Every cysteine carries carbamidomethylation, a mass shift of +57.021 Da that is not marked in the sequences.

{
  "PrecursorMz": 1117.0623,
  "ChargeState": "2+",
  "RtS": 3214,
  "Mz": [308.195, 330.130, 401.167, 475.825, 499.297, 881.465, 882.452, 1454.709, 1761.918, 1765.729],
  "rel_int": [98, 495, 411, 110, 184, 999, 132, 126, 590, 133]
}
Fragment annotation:
| m/z | ion |
|---|---|
| 499.30 | y5+ |
| 1454.71 | y14+ |
| 1761.92 | y17+ +PPL |
| 881.47 | y17++ |
| 330.13 | b3+ +[Acetyl]-TDA |
| 401.17 | b4+ +A |
| 308.20 | internal PPL |
Leading candidate: [Acetyl]-TDAAAPPLPNASELTQDGPAVR 60% / anything else 40%
Neutral mass: 2232.110 Da

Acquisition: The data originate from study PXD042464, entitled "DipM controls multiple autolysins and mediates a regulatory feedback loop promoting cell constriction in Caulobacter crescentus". Organism of origin: Caulobacter vibrioides. Sample details: strain: NA1000 derivative; material: cells; extract: anti-FLAG co-immunoprecipitation after formaldehyde crosslinking. Peptides were produced with trypsin as the protease. Precursors were fragmented using HCD; instrument: Q Exactive Plus.